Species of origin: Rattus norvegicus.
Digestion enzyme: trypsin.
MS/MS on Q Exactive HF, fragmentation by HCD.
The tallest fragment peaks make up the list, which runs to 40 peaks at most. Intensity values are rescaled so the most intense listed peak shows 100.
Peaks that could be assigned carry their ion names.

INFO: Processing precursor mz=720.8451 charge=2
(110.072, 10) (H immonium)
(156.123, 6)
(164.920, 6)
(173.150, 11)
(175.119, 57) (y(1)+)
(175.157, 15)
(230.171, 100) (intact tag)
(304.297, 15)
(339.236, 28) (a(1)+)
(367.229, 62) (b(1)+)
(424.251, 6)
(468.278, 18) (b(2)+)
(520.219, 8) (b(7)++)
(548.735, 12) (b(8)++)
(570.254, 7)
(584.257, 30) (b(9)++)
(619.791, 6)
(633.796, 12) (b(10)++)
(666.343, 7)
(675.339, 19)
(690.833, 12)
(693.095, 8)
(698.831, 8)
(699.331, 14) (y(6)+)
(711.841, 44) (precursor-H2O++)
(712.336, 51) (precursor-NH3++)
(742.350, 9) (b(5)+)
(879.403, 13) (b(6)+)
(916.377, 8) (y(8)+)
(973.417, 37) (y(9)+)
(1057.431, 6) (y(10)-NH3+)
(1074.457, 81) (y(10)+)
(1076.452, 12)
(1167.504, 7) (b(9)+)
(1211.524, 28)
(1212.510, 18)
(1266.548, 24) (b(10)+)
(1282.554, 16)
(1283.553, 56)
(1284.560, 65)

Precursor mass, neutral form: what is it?
The value is 1439.676 Da, the product of (m/z − 1.00728) and 2.

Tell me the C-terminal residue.
R, that is, arginine.

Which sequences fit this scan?
(tmt)-HTGGC(cam)HC(cam)GAVR
Certainty: very strong

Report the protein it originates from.
Centromere protein V (Cenpv, D4A9A3), residues 123 to 133.

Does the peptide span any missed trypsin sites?
Missed sites: 0.